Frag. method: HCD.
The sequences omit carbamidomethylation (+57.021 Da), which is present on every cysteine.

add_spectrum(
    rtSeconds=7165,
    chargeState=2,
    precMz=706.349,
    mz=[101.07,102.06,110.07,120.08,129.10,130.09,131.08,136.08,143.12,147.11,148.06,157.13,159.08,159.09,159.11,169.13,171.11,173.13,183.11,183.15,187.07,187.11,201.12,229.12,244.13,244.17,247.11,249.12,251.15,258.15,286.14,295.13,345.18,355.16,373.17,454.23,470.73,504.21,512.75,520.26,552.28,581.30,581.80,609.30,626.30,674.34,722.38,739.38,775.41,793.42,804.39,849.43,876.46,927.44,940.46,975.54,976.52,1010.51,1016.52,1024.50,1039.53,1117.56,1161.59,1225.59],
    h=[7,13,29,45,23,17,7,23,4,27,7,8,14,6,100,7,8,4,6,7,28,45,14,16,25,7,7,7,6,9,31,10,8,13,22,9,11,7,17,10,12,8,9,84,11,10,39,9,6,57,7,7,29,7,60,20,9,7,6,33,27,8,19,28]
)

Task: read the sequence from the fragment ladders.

In neutral form, the 2+ precursor at m/z 706.349 has a mass of 1410.683 Da.

y series, reading in from the C-terminus, initial value water plus a proton (19.018):
y1 148.06: +129.04 = E
y2 295.13: +147.07 = F
y4 552.28: +257.15 = a gap that could be E + K, or R + T
y5 609.30: +57.02 = G
y6 722.38: +113.08 = L/I
y7 793.42: +71.04 = A
y8 940.46: +147.04 = M(+15.99)
y9 1039.53: +99.07 = V
y 1225.59: +186.06 = a gap that could be W, or A + D, or E + G
MH+ - last y ion: 186.10 = a gap that could be S + V

Stepping through the b ions from the N-terminus, beginning from a proton (1.007):
b2 187.11: +186.10 = a gap that could be S + V
b3 244.13: +57.02 = G
b4 373.17: +129.04 = E
b 1016.52: +643.35 = a gap, not read here
b 1117.56: +101.04 = T
Going from the last b ion to the whole peptide (MH+ minus water): 276.12 = a gap that could be E + F

Joining the ladders at b 1016.52 and y 552.28: 156.10 = R

That gives {186.10}GEVM(ox)ALGRTFE; these steps do not settle the rest. Each L may be isoleucine.

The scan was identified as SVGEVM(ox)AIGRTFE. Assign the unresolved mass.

SV accounts for the 186.10 gap (calc. 186.100).
Peptide mass: 1410.681 Da (calculated).

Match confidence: near certain, 99%
Assignments:
| m/z | ion |
|---|---|
| 102.06 | immonium E |
| 120.08 | immonium F |
| 143.12 | int IG-CO |
| 148.06 | y1 |
| 159.08 | int GE-CO |
| 159.11 | a2 |
| 171.11 | int IG |
| 187.07 | int GE |
| 187.11 | b2 |
| 201.12 | int EV-CO |
| 229.12 | int EV |
| 244.13 | b3 |
| 247.11 | int VM(ox) |
| 249.12 | int TF |
| 286.14 | int VGE |
| 295.13 | y2 |
| 345.18 | a4 |
| 355.16 | b4-H2O |
| 373.17 | b4 |
| 454.23 | b5-H2O |
| 470.73 | y8^2+ |
| 520.26 | y9^2+ |
| 552.28 | y4 |
| 609.30 | y5 |
| 722.38 | y6 |
| 775.41 | y7-H2O |
| 793.42 | y7 |
| 876.46 | y8-CH4SO |
| 940.46 | y8 |
| 1016.52 | b10 |
| 1039.53 | y9 |
| 1117.56 | b11 |
| 1161.59 | y11-CH4SO |
| 1225.59 | y11 |